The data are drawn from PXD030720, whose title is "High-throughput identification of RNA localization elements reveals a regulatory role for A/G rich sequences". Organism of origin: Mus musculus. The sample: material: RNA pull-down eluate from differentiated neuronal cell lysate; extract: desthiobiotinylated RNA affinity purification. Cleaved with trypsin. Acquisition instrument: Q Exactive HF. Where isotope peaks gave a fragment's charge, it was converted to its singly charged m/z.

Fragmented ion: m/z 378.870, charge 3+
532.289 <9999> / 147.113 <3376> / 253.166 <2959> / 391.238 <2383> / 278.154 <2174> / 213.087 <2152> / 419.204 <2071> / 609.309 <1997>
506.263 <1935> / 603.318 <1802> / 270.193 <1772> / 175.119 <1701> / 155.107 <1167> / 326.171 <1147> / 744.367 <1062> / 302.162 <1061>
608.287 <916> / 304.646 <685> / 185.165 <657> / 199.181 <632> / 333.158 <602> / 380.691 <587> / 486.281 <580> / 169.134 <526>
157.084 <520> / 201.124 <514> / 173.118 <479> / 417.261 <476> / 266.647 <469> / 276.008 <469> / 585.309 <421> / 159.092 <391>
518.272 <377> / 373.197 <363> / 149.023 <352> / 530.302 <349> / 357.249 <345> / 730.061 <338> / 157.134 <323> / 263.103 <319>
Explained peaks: 147.113 = y1 | 278.154 = y2 | 391.238 = y3 | 506.263 = y4 | 603.318 = y5 | 302.162 = y5^2 | 270.193 = b2 | 417.261 = b3 | 532.289 = b4 | 266.647 = b4^2 | 744.367 = b6 | 585.309 = y5-H2O | 253.166 = b2-NH3 | 373.197 = prec-NH3^3 | 213.087 = DP internal | 263.103 = FD internal | 326.171 = PDL internal | 419.204 = RFD internal
Peptide candidates:
- LRFDPDLMK [0.99]
Mods: none
Calculated mass: 1133.5903 Da
Matched intensity: 71%
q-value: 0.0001
Precursor neutral mass: 1133.588 Da